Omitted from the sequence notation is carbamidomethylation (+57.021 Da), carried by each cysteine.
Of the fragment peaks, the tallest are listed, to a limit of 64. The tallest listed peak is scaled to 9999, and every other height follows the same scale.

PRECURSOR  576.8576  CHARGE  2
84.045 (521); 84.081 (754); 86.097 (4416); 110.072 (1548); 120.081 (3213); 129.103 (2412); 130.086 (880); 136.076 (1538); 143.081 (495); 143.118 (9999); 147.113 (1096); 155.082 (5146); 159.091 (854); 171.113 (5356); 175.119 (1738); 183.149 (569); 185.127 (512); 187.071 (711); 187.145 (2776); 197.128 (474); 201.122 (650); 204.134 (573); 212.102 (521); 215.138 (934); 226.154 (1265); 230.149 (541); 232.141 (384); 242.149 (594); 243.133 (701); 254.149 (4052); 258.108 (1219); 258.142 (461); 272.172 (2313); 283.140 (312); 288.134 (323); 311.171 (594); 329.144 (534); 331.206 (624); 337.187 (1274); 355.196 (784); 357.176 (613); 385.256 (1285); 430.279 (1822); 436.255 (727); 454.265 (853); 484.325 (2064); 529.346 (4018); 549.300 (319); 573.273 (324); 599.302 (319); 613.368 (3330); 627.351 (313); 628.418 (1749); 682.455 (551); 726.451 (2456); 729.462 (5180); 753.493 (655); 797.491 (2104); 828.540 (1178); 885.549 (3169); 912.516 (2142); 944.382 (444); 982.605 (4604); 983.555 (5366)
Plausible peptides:
1. GIPGVTVVVVGR	99%
Modified residues: none; Elemental formula: C52H93N15O14; Mass error: -1.7 ppm; Explained intensity: 50%; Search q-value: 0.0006; Residues whose order the peaks leave open: G1-I2, G4-V5
Matched peaks: imm(L/I) (86.097), a2 (143.118), int(PG) (155.082), b2 (171.113), y1 (175.119), int(VT) (201.122), y2 (232.141), int(PGV) (254.149), y3 (331.206), int(PGVT) (355.196), y4 (430.279), int(PGVTV) (454.265), y5 (529.346), y6 (628.418), y7 (729.462), y9 (885.549), y10 (982.605)

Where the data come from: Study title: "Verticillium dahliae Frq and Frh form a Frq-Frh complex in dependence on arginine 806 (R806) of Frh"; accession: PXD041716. The sample analysed here came from Verticillium dahliae JR2. Proteins were cut into peptides with trypsin. The instrument used was Q Exactive HF. Processing: isotope clusters collapsed and converted to charge 1; other peaks left as measured.